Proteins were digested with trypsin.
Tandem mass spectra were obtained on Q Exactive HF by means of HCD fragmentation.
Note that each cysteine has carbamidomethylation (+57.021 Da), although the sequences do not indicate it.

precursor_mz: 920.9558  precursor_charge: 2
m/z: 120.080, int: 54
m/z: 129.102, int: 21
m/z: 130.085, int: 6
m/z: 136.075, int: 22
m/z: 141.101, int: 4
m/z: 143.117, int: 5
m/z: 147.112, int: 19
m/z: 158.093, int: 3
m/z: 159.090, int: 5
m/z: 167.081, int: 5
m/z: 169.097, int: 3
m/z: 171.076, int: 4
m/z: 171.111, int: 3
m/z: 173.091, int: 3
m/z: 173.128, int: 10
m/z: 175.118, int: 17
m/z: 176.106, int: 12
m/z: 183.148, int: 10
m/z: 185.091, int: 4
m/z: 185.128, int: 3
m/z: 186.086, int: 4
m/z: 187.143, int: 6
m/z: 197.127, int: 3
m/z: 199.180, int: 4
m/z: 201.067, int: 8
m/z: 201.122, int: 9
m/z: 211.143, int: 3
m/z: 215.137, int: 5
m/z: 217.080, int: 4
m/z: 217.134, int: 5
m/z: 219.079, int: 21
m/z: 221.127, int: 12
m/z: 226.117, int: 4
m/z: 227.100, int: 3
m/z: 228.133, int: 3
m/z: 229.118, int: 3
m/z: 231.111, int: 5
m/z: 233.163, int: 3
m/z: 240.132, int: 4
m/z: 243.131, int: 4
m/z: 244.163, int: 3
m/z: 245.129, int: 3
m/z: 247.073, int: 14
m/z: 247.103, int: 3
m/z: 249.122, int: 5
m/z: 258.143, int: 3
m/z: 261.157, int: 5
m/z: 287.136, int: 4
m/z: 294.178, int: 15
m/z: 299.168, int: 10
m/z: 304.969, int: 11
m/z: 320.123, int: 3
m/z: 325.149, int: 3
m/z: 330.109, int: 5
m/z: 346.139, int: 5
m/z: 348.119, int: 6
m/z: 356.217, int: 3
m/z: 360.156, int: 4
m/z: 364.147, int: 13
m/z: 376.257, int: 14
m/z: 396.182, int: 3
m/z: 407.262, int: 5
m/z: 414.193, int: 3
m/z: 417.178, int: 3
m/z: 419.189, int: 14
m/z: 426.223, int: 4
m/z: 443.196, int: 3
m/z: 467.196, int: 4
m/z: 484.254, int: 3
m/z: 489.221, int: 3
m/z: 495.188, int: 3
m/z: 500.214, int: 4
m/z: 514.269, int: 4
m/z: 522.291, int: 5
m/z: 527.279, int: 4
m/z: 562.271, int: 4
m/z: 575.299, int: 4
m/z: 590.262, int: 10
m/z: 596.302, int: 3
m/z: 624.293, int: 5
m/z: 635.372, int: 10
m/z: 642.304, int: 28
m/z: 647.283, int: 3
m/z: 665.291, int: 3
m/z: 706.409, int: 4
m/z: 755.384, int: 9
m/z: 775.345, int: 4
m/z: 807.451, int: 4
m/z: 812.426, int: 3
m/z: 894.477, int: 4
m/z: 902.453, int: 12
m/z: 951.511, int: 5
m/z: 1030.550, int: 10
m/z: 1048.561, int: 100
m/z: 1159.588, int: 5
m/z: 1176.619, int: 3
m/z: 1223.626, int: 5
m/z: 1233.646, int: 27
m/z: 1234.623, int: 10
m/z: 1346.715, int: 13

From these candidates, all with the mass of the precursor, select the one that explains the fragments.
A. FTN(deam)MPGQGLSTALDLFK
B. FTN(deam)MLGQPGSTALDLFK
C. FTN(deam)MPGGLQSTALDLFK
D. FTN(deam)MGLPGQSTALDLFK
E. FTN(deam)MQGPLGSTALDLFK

The answer is B. Matches among the b and y ions: 12 for A, 16 for B, 12 for C, 14 for D and 13 for E.

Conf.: very high
Peak assignments: y1 at 147.112; y2 at 294.178; y3 at 407.262; y4 at 522.291; y5 at 635.372; y6 at 706.409; y7 at 807.451; y9 at 951.511; y10 at 1048.561; y11 at 1176.619; y12 at 1233.646; y13 at 1346.715; b2 at 249.122; b3 at 364.147; b4 at 495.188; b6 at 665.291; y1-H2O at 129.102; y1-NH3 at 130.085; y10-H2O at 1030.550; y11-NH3 at 1159.588; b2-H2O at 231.111; b3-H2O at 346.139; b5-H2O at 590.262; b6-H2O at 647.283; b7-H2O at 775.345; a2 at 221.127; a4 at 467.196; int(LG-CO) at 143.117; int(GQ-CO) at 158.093; int(LG) at 171.111; int(TA) at 173.091; int(AL) at 185.128; int(GQ) at 186.086; int(LD-CO) at 201.122; int(TN(deam)) at 217.080; int(ML-CO) at 217.134; int(N(deam)M-CO) at 219.079; int(QP) at 226.117; int(LD) at 229.118; int(LF-CO) at 233.163; int(ML) at 245.129; int(N(deam)M) at 247.073; int(LF) at 261.157; int(LGQ) at 299.168; int(TN(deam)M-H2O) at 330.109; int(TN(deam)M) at 348.119; int(N(deam)ML) at 360.156; int(PGSTA) at 414.193; int(N(deam)MLG) at 417.178; int(PGSTAL) at 527.279; Imm-F at 120.080